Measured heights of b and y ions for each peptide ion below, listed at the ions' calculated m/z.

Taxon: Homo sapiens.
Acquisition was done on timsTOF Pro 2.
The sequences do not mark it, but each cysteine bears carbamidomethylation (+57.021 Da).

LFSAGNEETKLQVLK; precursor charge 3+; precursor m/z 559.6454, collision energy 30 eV
peak_mz=829.551 abundance=100 assignment=y7
peak_mz=629.854 abundance=94 assignment=y11^2
peak_mz=782.422 abundance=88 assignment=y14^2
peak_mz=665.372 abundance=67 assignment=y12^2
peak_mz=958.593 abundance=61 assignment=y8
peak_mz=359.265 abundance=29 assignment=y3
peak_mz=600.408 abundance=22 assignment=y5
peak_mz=728.503 abundance=20 assignment=y6

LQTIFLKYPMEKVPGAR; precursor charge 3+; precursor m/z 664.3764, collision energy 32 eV
peak_mz=1147.593 abundance=100 assignment=y10
peak_mz=984.530 abundance=98 assignment=y9
peak_mz=1388.772 abundance=92 assignment=y12
peak_mz=574.300 abundance=89 assignment=y10^2
peak_mz=875.490 abundance=75 assignment=y15^2
peak_mz=768.424 abundance=71 assignment=y13^2
peak_mz=499.299 abundance=69 assignment=y5
peak_mz=627.394 abundance=62 assignment=y6
peak_mz=242.150 abundance=55 assignment=b2
peak_mz=400.230 abundance=43 assignment=y4
peak_mz=444.242 abundance=43 assignment=y8^2
peak_mz=638.348 abundance=43 assignment=y11^2
peak_mz=756.436 abundance=43 assignment=y7
peak_mz=492.768 abundance=38 assignment=y9^2
peak_mz=456.282 abundance=35 assignment=b4
peak_mz=1007.592 abundance=35 assignment=b8
peak_mz=343.198 abundance=32 assignment=b3
peak_mz=603.350 abundance=32 assignment=b5
peak_mz=694.890 abundance=31 assignment=y12^2
peak_mz=796.449 abundance=20 assignment=b13^2
peak_mz=1275.688 abundance=15 assignment=y11

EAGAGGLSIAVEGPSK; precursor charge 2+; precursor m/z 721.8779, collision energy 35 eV
peak_mz=517.262 abundance=100 assignment=y5
peak_mz=887.483 abundance=66 assignment=y9
peak_mz=687.367 abundance=58 assignment=y7
peak_mz=388.219 abundance=54 assignment=y4
peak_mz=1114.610 abundance=45 assignment=y12
peak_mz=616.330 abundance=40 assignment=y6
peak_mz=258.108 abundance=28 assignment=b3
peak_mz=556.273 abundance=20 assignment=b7
peak_mz=1000.567 abundance=19 assignment=y10
peak_mz=386.167 abundance=18 assignment=b5
peak_mz=443.188 abundance=18 assignment=b6
peak_mz=827.426 abundance=18 assignment=b10
peak_mz=800.451 abundance=15 assignment=y8
peak_mz=331.198 abundance=14 assignment=y3
peak_mz=1185.647 abundance=13 assignment=y13
peak_mz=329.146 abundance=12 assignment=b4
peak_mz=1242.669 abundance=12 assignment=y14
peak_mz=643.305 abundance=11 assignment=b8
peak_mz=1313.706 abundance=10 assignment=y15
peak_mz=756.389 abundance=9 assignment=b9
peak_mz=1057.589 abundance=9 assignment=y11
peak_mz=1055.537 abundance=3 assignment=b12

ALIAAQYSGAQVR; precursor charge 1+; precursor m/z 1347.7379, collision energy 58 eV
peak_mz=298.213 abundance=100 assignment=b3
peak_mz=617.337 abundance=72 assignment=y6
peak_mz=731.409 abundance=41 assignment=b7
peak_mz=440.287 abundance=19 assignment=b5
peak_mz=908.458 abundance=19 assignment=y8

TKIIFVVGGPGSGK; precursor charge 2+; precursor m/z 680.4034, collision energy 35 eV
peak_mz=445.241 abundance=100 assignment=y5
peak_mz=291.166 abundance=74 assignment=y3
peak_mz=343.234 abundance=67 assignment=b3
peak_mz=904.489 abundance=61 assignment=y10
peak_mz=559.283 abundance=55 assignment=y7
peak_mz=1017.573 abundance=55 assignment=y11
peak_mz=658.352 abundance=53 assignment=y8
peak_mz=702.455 abundance=50 assignment=b6
peak_mz=348.188 abundance=49 assignment=y4
peak_mz=502.262 abundance=48 assignment=y6
peak_mz=230.150 abundance=35 assignment=b2
peak_mz=757.420 abundance=32 assignment=y9
peak_mz=801.523 abundance=31 assignment=b7
peak_mz=456.318 abundance=26 assignment=b4
peak_mz=1130.657 abundance=10 assignment=y12

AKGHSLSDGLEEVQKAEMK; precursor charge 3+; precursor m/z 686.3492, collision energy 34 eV
peak_mz=478.233 abundance=100 assignment=y4
peak_mz=929.454 abundance=99 assignment=y17^2
peak_mz=417.231 abundance=93 assignment=y7^2
peak_mz=734.387 abundance=81 assignment=y6
peak_mz=955.967 abundance=71 assignment=b18^2
peak_mz=278.153 abundance=70 assignment=y2
peak_mz=481.752 abundance=63 assignment=y8^2
peak_mz=606.328 abundance=63 assignment=y5
peak_mz=832.414 abundance=61 assignment=y15^2
peak_mz=631.326 abundance=60 assignment=y11^2
peak_mz=394.220 abundance=59 assignment=b4
peak_mz=966.500 abundance=59 assignment=b10
peak_mz=612.796 abundance=57 assignment=b12^2
peak_mz=407.196 abundance=56 assignment=y3
peak_mz=962.498 abundance=54 assignment=y8
peak_mz=548.275 abundance=52 assignment=b11^2
peak_mz=853.416 abundance=51 assignment=b9
peak_mz=481.252 abundance=47 assignment=b5
peak_mz=483.754 abundance=46 assignment=b10^2
peak_mz=546.274 abundance=46 assignment=y9^2
peak_mz=688.840 abundance=45 assignment=y12^2
peak_mz=900.943 abundance=41 assignment=y16^2
peak_mz=825.926 abundance=40 assignment=b16^2
peak_mz=833.455 abundance=39 assignment=y7
peak_mz=1323.654 abundance=38 assignment=b13
peak_mz=1463.705 abundance=35 assignment=y13
peak_mz=732.356 abundance=32 assignment=y13^2
peak_mz=1091.540 abundance=32 assignment=y9
peak_mz=1261.646 abundance=32 assignment=y11
peak_mz=427.212 abundance=31 assignment=b9^2
peak_mz=1095.543 abundance=31 assignment=b11
peak_mz=367.697 abundance=30 assignment=y6^2
peak_mz=662.331 abundance=25 assignment=b13^2
peak_mz=788.898 abundance=24 assignment=y14^2
peak_mz=796.395 abundance=20 assignment=b8
peak_mz=594.336 abundance=19 assignment=b6
peak_mz=890.447 abundance=9 assignment=b17^2
peak_mz=1224.585 abundance=9 assignment=b12

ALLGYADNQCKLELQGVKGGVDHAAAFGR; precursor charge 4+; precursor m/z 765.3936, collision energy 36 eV
peak_mz=518.297 abundance=100 assignment=b5
peak_mz=593.310 abundance=99 assignment=y12^2
peak_mz=450.246 abundance=93 assignment=y4
peak_mz=529.262 abundance=93 assignment=y11^2
peak_mz=521.283 abundance=77 assignment=y5
peak_mz=379.209 abundance=60 assignment=y3
peak_mz=844.406 abundance=60 assignment=y8
peak_mz=912.989 abundance=60 assignment=y18^2
peak_mz=674.340 abundance=55 assignment=b12^2
peak_mz=365.193 abundance=44 assignment=y7^2
peak_mz=472.241 abundance=42 assignment=y9^2
peak_mz=791.926 abundance=41 assignment=y16^2
peak_mz=592.320 abundance=40 assignment=y6
peak_mz=642.844 abundance=36 assignment=y13^2
peak_mz=1057.517 abundance=35 assignment=y11
peak_mz=1271.135 abundance=35 assignment=y24^2
peak_mz=671.355 abundance=27 assignment=y14^2
peak_mz=729.379 abundance=26 assignment=y7
peak_mz=1057.052 abundance=26 assignment=y20^2
peak_mz=1185.612 abundance=25 assignment=y12
peak_mz=1000.496 abundance=24 assignment=y10
peak_mz=1058.546 abundance=19 assignment=b20^2
peak_mz=856.447 abundance=12 assignment=y17^2
peak_mz=943.474 abundance=12 assignment=y9
peak_mz=977.037 abundance=11 assignment=y19^2
peak_mz=1235.616 abundance=11 assignment=y23^2
peak_mz=1582.845 abundance=10 assignment=y16
peak_mz=355.234 abundance=9 assignment=b4
peak_mz=735.384 abundance=9 assignment=y15^2

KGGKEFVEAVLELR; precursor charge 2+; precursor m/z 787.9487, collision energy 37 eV
peak_mz=288.203 abundance=100 assignment=y2
peak_mz=647.351 abundance=100 assignment=b6
peak_mz=829.478 abundance=59 assignment=y7
peak_mz=629.398 abundance=57 assignment=y5
peak_mz=700.435 abundance=57 assignment=y6
peak_mz=1400.778 abundance=55 assignment=b13
peak_mz=1446.795 abundance=55 assignment=y13
peak_mz=1204.657 abundance=48 assignment=y10
peak_mz=1287.694 abundance=25 assignment=b12

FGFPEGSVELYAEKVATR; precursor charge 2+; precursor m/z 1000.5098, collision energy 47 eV
peak_mz=347.204 abundance=100 assignment=y3
peak_mz=950.425 abundance=76 assignment=b9
peak_mz=937.510 abundance=74 assignment=y8
peak_mz=1365.737 abundance=74 assignment=y12
peak_mz=205.097 abundance=68 assignment=b2
peak_mz=1050.594 abundance=68 assignment=y9
peak_mz=1653.816 abundance=68 assignment=b15
peak_mz=446.272 abundance=61 assignment=y4
peak_mz=1648.854 abundance=59 assignment=y15
peak_mz=352.166 abundance=58 assignment=b3
peak_mz=449.218 abundance=58 assignment=b4
peak_mz=574.367 abundance=58 assignment=y5
peak_mz=722.314 abundance=58 assignment=b7
peak_mz=703.410 abundance=41 assignment=y6
peak_mz=1278.705 abundance=41 assignment=y11
peak_mz=774.447 abundance=36 assignment=y7
peak_mz=1422.759 abundance=35 assignment=y13
peak_mz=635.282 abundance=30 assignment=b6
peak_mz=1179.637 abundance=15 assignment=y10

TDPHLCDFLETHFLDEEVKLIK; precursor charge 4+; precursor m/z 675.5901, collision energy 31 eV
peak_mz=543.824 abundance=100 assignment=y9^2
peak_mz=600.444 abundance=86 assignment=y5
peak_mz=724.308 abundance=86 assignment=b6
peak_mz=1050.454 abundance=84 assignment=b17^2
peak_mz=857.475 abundance=83 assignment=y14^2
peak_mz=420.171 abundance=81 assignment=b7^2
peak_mz=429.768 abundance=71 assignment=y7^2
peak_mz=1125.080 abundance=71 assignment=y18^2
peak_mz=921.412 abundance=70 assignment=b15^2
peak_mz=986.404 abundance=62 assignment=b8
peak_mz=858.529 abundance=60 assignment=y7
peak_mz=373.281 abundance=57 assignment=y3
peak_mz=487.282 abundance=51 assignment=y8^2
peak_mz=564.278 abundance=51 assignment=b5
peak_mz=300.726 abundance=41 assignment=y5^2
peak_mz=501.376 abundance=40 assignment=y4
peak_mz=839.335 abundance=38 assignment=b7
peak_mz=1233.709 abundance=38 assignment=y10
peak_mz=685.888 abundance=35 assignment=y11^2
peak_mz=973.556 abundance=19 assignment=y8
peak_mz=729.487 abundance=17 assignment=y6
peak_mz=1086.641 abundance=16 assignment=y9

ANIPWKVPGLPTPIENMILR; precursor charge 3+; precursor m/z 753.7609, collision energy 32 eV
peak_mz=493.279 abundance=100 assignment=y8^2
peak_mz=985.550 abundance=38 assignment=y8
peak_mz=288.203 abundance=34 assignment=y2
peak_mz=986.540 abundance=31 assignment=b18^2
peak_mz=592.329 abundance=29 assignment=y10^2
peak_mz=686.393 abundance=25 assignment=b13^2
peak_mz=482.274 abundance=23 assignment=b9^2
peak_mz=646.370 abundance=22 assignment=y5
peak_mz=981.056 abundance=21 assignment=y17^2
peak_mz=963.541 abundance=20 assignment=b9
peak_mz=1183.650 abundance=16 assignment=y10
peak_mz=637.866 abundance=16 assignment=b12^2
peak_mz=775.442 abundance=15 assignment=y14^2
peak_mz=1274.726 abundance=15 assignment=b12
peak_mz=587.343 abundance=14 assignment=b11^2
peak_mz=538.816 abundance=13 assignment=b10^2
peak_mz=809.467 abundance=13 assignment=b7
peak_mz=1549.877 abundance=12 assignment=y14
peak_mz=532.328 abundance=11 assignment=y4
peak_mz=543.802 abundance=11 assignment=y9^2
peak_mz=1076.625 abundance=11 assignment=b10
peak_mz=1086.598 abundance=10 assignment=y9
peak_mz=775.413 abundance=9 assignment=y6
peak_mz=888.497 abundance=8 assignment=y7
peak_mz=401.287 abundance=8 assignment=y3
peak_mz=906.520 abundance=8 assignment=b8
peak_mz=299.171 abundance=8 assignment=b3
peak_mz=1450.809 abundance=6 assignment=y13
peak_mz=582.303 abundance=4 assignment=b5
peak_mz=1296.734 abundance=4 assignment=y11

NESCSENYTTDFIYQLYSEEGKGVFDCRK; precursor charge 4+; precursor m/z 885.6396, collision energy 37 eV
peak_mz=989.970 abundance=100 assignment=y16^2
peak_mz=463.245 abundance=71 assignment=y3
peak_mz=598.298 abundance=52 assignment=y10^2
peak_mz=1046.512 abundance=42 assignment=y17^2
peak_mz=578.271 abundance=39 assignment=y4
peak_mz=491.155 abundance=34 assignment=b4
peak_mz=1278.607 abundance=34 assignment=y21^2
peak_mz=821.273 abundance=33 assignment=b7
peak_mz=706.335 abundance=31 assignment=y12^2
peak_mz=662.819 abundance=31 assignment=y11^2
peak_mz=1301.459 abundance=28 assignment=b11
peak_mz=787.867 abundance=27 assignment=y13^2
peak_mz=908.438 abundance=27 assignment=y15^2
peak_mz=1228.084 abundance=24 assignment=y20^2
peak_mz=1411.663 abundance=24 assignment=y12
peak_mz=725.340 abundance=23 assignment=y5
peak_mz=1561.611 abundance=22 assignment=b13
peak_mz=707.230 abundance=22 assignment=b6
peak_mz=881.430 abundance=21 assignment=y7
peak_mz=1481.682 abundance=21 assignment=y24^2
peak_mz=1085.384 abundance=19 assignment=b9
peak_mz=844.409 abundance=18 assignment=y14^2
peak_mz=1177.560 abundance=18 assignment=y19^2
peak_mz=1120.046 abundance=18 assignment=y18^2
peak_mz=505.266 abundance=17 assignment=y8^2
peak_mz=1448.527 abundance=17 assignment=b12
peak_mz=441.219 abundance=16 assignment=y7^2
peak_mz=533.777 abundance=16 assignment=y9^2
peak_mz=578.188 abundance=16 assignment=b5
peak_mz=1360.139 abundance=16 assignment=y22^2
peak_mz=331.125 abundance=14 assignment=b3
peak_mz=363.174 abundance=14 assignment=y5^2
peak_mz=1525.198 abundance=11 assignment=y25^2
peak_mz=1324.631 abundance=11 assignment=y11
peak_mz=1417.161 abundance=11 assignment=y23^2
peak_mz=1186.432 abundance=9 assignment=b10
peak_mz=244.093 abundance=6 assignment=b2
peak_mz=1574.727 abundance=5 assignment=y13
peak_mz=984.336 abundance=4 assignment=b8